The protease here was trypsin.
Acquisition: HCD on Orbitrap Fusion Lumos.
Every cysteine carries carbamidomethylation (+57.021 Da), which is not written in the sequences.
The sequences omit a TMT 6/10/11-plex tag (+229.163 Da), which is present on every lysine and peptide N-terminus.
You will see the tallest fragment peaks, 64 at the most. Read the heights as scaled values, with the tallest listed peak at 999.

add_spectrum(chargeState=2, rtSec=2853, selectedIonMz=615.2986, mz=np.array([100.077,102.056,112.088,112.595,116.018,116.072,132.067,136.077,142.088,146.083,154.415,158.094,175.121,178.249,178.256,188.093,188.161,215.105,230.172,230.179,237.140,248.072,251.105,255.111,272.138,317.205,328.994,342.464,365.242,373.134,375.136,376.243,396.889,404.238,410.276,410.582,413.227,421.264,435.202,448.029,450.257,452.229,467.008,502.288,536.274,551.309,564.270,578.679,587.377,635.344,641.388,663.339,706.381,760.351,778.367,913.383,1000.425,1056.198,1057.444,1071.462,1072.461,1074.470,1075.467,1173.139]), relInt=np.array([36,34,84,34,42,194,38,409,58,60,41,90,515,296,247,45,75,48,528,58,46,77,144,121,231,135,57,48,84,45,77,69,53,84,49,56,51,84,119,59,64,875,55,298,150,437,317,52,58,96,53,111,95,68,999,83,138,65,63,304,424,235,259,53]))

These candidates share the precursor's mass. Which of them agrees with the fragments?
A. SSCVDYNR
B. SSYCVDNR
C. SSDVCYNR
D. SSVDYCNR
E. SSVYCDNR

SSCVDYNR, labeled A.

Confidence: confident, 98%
Matched peaks: 175.121 [y1] | 452.229 [y3] | 913.383 [y7] | 317.205 [b1] | 404.238 [b2] | 564.270 [b3] | 663.339 [b4] | 778.367 [b5] | 158.094 [y1-NH3] | 272.138 [y2-NH3] | 435.202 [y3-NH3] | 760.351 [b5-H2O] | 376.243 [a2] | 536.274 [a3] | 635.344 [a4] | 215.105 [internal VD] | 248.072 [internal SC] | 375.136 [internal CVD] | 112.088 [immonium R-NH3] | 136.077 [immonium Y] | 230.172 [whole tag]